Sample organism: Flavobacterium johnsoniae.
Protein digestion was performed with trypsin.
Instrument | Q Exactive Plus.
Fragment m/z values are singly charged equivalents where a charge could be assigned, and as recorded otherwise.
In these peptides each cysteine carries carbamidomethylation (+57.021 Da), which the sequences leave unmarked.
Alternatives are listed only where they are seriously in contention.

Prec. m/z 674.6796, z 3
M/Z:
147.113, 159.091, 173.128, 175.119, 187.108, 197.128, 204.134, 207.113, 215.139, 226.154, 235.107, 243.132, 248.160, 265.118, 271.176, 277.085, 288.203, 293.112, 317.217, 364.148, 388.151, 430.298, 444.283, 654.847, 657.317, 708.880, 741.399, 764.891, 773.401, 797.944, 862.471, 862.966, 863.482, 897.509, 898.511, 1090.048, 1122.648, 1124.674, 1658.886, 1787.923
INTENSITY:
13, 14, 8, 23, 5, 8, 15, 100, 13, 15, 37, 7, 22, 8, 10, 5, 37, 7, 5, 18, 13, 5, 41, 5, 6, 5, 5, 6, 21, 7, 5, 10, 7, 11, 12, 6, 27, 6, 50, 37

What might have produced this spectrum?
AYEIEM[Oxidation]FPKPNELPVTK, 0.99

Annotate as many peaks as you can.
147.113: y1, 248.160: y2, 444.283: y4, 897.509: y8, 1122.648: y10, 708.880: y12 2+, 773.401: y13 2+, 1658.886: y14, 1787.923: y15, 235.107: b2, 364.148: b3, 741.399: y13-CH4SO 2+, 764.891: y13-NH3 2+, 207.113: a2, 197.128: internal PV, 215.139: internal EI-CO, 226.154: internal PK, 243.132: internal EI, 265.118: internal YE-CO, 277.085: internal EM[Oxidation], 293.112: internal YE, 898.511: y8 isotope

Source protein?
Zoocin A peptidase family M23 (Fjoh_0119, A5FNQ4), residues 123 to 139.

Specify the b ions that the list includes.
b2 and b3.